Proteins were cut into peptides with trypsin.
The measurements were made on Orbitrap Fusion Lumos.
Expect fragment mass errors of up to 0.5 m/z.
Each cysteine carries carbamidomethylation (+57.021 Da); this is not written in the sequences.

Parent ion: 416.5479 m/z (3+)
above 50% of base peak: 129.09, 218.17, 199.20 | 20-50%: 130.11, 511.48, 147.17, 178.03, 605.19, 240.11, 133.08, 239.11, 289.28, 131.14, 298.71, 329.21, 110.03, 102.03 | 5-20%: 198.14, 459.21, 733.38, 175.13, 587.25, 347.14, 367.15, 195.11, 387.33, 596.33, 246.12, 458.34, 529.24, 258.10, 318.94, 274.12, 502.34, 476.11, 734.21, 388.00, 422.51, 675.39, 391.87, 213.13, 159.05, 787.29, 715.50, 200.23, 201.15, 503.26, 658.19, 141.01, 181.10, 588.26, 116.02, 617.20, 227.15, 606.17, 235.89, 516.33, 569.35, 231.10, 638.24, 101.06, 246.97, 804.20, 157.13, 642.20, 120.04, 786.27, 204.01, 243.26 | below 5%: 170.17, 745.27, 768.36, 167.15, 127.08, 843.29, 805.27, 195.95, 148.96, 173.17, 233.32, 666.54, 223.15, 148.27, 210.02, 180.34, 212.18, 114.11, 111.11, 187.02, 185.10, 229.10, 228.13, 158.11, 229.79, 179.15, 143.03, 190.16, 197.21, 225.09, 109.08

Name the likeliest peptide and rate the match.
IICQKEEEAK
Chance of being right: 0.99
Alternatives: n/a

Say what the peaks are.
147.17 = y1 | 218.17 = y2 | 347.14 = y3 | 476.11 = y4 | 605.19 = y5 | 733.38 = y6 | 367.15 = y6^2 | 511.48 = y8^2 | 227.15 = b2 | 129.09 = y1-H2O | 329.21 = y3-H2O | 459.21 = y4-NH3 | 199.20 = a2 | 606.17 = y5+i